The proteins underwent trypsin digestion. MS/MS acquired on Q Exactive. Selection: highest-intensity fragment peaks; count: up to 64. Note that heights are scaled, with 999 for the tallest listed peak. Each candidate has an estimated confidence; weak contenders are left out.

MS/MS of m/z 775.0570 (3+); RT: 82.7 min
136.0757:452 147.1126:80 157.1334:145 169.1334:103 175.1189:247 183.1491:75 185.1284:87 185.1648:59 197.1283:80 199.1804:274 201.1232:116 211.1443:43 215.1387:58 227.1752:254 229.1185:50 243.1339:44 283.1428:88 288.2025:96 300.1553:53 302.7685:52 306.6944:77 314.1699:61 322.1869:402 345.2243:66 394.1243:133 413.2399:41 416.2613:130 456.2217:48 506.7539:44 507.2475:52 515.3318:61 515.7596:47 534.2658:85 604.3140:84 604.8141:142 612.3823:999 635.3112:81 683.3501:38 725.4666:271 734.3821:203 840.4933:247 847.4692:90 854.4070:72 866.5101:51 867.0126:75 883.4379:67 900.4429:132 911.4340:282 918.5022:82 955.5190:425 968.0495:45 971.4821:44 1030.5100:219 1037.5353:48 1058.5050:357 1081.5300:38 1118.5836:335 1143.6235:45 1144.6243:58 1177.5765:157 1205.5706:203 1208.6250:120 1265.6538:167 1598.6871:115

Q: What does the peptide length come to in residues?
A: Its length is 20 residues.

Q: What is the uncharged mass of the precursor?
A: Computed: 2322.149 Da. Method: (m/z − 1.00728) × 3.

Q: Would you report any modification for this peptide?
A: Nope.

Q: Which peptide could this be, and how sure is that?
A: {"YRVTYGNGFFYDDLPVAGLR": "very strong, 99%"}

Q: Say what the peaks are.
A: y1 = 175.1189, y2 = 288.2025, y3 = 345.2243, y4 = 416.2613, y5 = 515.3318, y6 = 612.3823, y6++ = 306.6944, y7 = 725.4666, y8 = 840.4933, y9 = 955.5190, y10 = 1118.5836, y11 = 1265.6538, b5 = 683.3501, b7 = 854.4070, b8 = 911.4340, b8++ = 456.2217, b9 = 1058.5050, b10 = 1205.5706, b13 = 1598.6871, a8 = 883.4379, a9 = 1030.5100, a10 = 1177.5765, internal-PV-CO = 169.1334, internal-LP-CO = 183.1491, internal-PV = 197.1283, internal-VT = 201.1232, internal-LP = 211.1443, internal-DL = 229.1185, internal-YDD = 394.1243, Y immonium = 136.0757

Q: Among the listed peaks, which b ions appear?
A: b5, b7, b8, b9, b10 and b13.

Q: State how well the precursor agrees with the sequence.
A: Compared with the calculated m/z (775.0550), the error amounts to +2.5 ppm.

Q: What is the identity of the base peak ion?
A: The signal at m/z 612.3823 is annotated y6: the last 6 residues (PVAGLR), charge 1+.